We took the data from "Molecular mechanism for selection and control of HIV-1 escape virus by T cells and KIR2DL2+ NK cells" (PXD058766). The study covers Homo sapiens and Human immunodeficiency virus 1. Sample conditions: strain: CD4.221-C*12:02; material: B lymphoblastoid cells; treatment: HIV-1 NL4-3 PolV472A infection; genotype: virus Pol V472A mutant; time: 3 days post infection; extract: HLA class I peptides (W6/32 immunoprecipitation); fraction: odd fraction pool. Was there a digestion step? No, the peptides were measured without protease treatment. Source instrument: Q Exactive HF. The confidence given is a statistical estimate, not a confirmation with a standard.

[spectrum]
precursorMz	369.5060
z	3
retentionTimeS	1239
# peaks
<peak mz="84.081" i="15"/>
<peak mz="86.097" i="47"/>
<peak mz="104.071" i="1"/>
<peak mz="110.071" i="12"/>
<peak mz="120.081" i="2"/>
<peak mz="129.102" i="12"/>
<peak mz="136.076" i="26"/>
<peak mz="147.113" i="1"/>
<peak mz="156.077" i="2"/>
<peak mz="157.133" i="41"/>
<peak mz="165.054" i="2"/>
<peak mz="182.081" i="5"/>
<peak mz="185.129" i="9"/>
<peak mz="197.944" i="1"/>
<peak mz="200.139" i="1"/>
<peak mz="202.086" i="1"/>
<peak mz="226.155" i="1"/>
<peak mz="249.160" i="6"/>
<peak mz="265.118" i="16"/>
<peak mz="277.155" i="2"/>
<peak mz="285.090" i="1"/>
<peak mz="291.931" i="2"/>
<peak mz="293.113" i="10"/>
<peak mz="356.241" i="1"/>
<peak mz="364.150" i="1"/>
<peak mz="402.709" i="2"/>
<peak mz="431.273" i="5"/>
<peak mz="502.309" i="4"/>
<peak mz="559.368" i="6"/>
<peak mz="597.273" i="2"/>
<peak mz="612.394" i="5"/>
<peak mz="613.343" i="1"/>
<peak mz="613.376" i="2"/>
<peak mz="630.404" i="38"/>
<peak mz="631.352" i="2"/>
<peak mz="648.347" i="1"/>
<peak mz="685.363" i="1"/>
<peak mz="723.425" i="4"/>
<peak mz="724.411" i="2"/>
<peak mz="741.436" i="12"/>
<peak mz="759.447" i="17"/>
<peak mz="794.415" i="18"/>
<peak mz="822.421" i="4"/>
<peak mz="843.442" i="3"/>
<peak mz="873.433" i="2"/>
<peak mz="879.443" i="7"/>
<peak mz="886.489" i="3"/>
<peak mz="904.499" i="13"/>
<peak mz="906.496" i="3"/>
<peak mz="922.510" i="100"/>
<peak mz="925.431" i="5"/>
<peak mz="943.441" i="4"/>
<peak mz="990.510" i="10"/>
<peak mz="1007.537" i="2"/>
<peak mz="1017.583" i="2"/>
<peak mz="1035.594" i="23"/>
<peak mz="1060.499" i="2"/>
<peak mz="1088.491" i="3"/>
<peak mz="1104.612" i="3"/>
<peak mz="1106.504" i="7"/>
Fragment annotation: 182.081 (y_1+), 285.090 (y_2+), 597.273 (b_5+), 822.421 (b_7+), 925.431 (b_8+), 402.709 (b_7-H2O++), 1106.504 (prec+), 84.081 (Imm-K-NH3), 110.071 (Imm-H), 136.076 (Imm-Y)
Rank 1: HTRDSPKCY
P(correct): 90%
Lower-ranked matches: none
Mods: none
Theoretical neutral mass: 1105.4975 Da
Explained intensity: 15%
Bonds covered: 3 of 8
Species: Homo sapiens
Residues whose order the peaks leave open: H1-S5, P6-K7